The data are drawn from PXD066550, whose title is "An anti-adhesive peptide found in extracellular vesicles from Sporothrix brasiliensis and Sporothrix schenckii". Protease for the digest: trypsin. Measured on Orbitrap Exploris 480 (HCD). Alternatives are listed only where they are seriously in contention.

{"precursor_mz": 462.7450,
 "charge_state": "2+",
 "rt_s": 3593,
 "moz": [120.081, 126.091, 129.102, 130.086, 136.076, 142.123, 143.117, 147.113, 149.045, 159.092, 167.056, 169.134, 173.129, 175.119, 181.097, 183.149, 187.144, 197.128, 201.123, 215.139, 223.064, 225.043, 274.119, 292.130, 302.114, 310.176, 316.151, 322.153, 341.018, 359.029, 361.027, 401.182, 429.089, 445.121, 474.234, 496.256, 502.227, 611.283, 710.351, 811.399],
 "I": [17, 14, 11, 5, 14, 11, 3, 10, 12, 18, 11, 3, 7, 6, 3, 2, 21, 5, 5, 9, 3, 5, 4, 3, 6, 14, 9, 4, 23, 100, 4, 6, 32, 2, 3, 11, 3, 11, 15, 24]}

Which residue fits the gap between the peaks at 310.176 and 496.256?
It works out to 186.080, which fits tryptophan (W) (residue mass 186.079).

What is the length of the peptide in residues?
Residues: 7.

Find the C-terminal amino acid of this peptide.
K, lysine.

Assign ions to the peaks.
147.113: y1 +K
310.176: y2 +Y
496.256: y3 +W
611.283: y4 +D
710.351: y5 +V
811.399: y6 +T
215.139: b2 +IT
129.102: y1-H2O
130.086: y1-NH3
197.128: b2-H2O
187.144: a2
316.151: int(TVD)
401.182: int(VDW)
502.227: int(TVDW)
136.076: imm. Y
159.092: imm. W

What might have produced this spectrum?
#1 ITVDWYK: 99%

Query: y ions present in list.
y1, y2, y3, y4, y5 and y6.

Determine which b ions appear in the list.
b2.